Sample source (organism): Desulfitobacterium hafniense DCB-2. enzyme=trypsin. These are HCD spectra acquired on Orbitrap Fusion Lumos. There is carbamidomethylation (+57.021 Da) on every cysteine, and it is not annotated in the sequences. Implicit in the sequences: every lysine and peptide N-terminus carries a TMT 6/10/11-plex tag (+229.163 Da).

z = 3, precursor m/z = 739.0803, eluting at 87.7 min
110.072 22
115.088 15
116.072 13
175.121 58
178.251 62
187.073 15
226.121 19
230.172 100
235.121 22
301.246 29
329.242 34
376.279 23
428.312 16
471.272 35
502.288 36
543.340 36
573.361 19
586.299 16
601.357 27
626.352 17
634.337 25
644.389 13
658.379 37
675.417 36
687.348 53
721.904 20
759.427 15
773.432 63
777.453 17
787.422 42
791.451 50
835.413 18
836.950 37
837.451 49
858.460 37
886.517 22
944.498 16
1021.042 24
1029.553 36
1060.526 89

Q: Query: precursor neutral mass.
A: Take the m/z, subtract 1.00728, multiply what remains by 3, and you get 2214.219 Da.

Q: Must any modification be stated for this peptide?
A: Negative.

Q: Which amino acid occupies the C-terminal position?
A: Arginine [R].

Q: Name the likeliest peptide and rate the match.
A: VVDTEIIRPQSNPFSQR
Probability: 99%

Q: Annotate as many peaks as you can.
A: cleaved tag = 230.172 | y9 = 1060.526 | b5 = 773.432 | y1 = 175.121 | b12²⁺ = 791.451 | y14²⁺ M+1 = 837.451 | y14²⁺ = 836.950 | b3 = 543.340 | b1 = 329.242 | a1 = 301.246 | y5 = 634.337 | b6 = 886.517 | y12²⁺ = 721.904 | internal-PQ = 226.121 | y7 = 835.413 | b2 = 428.312 | b4 = 644.389

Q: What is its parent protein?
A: Dihydroxy-acid dehydratase (ilvD, B8FU95), residues 354 to 370.

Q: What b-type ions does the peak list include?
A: b1, b2, b3, b4, b5, b6 and b12.

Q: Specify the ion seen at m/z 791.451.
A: m/z: 791.451 | Ion: b12²⁺ | Description: the first 12 residues (VVDTEIIRPQSN), charge 2+